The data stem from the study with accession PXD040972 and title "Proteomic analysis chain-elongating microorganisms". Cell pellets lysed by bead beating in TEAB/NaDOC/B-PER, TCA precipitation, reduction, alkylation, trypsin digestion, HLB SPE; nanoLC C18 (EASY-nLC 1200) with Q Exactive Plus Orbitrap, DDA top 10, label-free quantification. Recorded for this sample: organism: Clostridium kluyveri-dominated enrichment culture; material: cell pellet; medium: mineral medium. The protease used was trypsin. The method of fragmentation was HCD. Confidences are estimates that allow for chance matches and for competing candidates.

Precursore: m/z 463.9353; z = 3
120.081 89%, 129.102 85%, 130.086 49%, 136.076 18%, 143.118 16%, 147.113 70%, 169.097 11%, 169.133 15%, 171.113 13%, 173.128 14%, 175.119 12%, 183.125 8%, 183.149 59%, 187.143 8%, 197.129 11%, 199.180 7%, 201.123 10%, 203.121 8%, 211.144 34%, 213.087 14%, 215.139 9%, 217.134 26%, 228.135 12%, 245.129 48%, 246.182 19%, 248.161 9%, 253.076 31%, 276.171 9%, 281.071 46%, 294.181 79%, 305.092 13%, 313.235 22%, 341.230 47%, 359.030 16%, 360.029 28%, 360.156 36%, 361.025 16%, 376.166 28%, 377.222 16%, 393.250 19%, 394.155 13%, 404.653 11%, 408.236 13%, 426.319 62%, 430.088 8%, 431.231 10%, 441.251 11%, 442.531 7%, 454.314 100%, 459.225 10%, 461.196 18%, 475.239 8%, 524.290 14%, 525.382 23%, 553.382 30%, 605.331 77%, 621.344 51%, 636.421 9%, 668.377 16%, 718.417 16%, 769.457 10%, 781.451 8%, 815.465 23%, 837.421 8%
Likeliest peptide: RALIVTDPFMVK (0.99)
Modifications: none | Elemental formula: C64H108N16O16S | Monoisotopic mass: 1388.7850 Da | Share of listed intensity explained: 46% | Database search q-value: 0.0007 | Neutral mass: 1388.784 Da | Order not fixed by the main ion series: R1-L3, T6-D7
Peak labels: 147.113 -> y1, 246.182 -> y2, 377.222 -> y3, 524.290 -> y4, 621.344 -> y5, 837.421 -> y7, 341.230 -> b3, 454.314 -> b4, 553.382 -> b5, 769.457 -> b7, 129.102 -> y1-H2O, 130.086 -> y1-NH3, 636.421 -> b6-H2O, 313.235 -> a3, 426.319 -> a4, 360.156 -> internal DPF, 376.166 -> internal PFM, 475.239 -> internal PFMV, 120.081 -> immonium F